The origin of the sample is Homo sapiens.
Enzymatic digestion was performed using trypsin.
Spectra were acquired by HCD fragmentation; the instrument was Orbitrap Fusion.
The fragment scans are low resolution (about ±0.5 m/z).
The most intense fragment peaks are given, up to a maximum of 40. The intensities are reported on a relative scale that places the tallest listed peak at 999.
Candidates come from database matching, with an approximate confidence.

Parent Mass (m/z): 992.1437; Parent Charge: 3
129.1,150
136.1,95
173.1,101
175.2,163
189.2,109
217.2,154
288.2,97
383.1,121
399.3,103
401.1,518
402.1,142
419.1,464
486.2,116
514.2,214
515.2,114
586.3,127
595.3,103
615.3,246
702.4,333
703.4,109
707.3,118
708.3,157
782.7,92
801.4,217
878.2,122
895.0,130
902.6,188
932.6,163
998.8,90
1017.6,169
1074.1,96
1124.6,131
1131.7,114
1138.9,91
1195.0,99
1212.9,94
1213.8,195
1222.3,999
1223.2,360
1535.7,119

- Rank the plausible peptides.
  {"DTDSIPATMGHISLSESTNDTVSPVMIR": "98%"}

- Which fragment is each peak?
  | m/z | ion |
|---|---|
| 175.2 | y(1) |
| 189.2 | a(2) |
| 217.2 | b(2) |
| 288.2 | y(2) |
| 419.1 | b(4) or y(3) |
| 514.2 | b(5)-H2O |
| 615.3 | y(5) |
| 702.4 | y(6) |
| 703.4 | y(6) 13C |
| 801.4 | y(7) or b(8) |
| 902.6 | y(8) |
| 932.6 | b(9) |
| 1017.6 | y(9) |
| 1131.7 | y(10) |
| 1222.3 | y(23)^2 |
| 1535.7 | y(14) |

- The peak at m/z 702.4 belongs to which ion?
  The ion observed at m/z 702.4 is y(6). It represents the last 6 residues (SPVMIR), charge 1+.

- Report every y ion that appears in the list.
  y1, y2, y5, y6, y8, y9, y10, y14 and y23.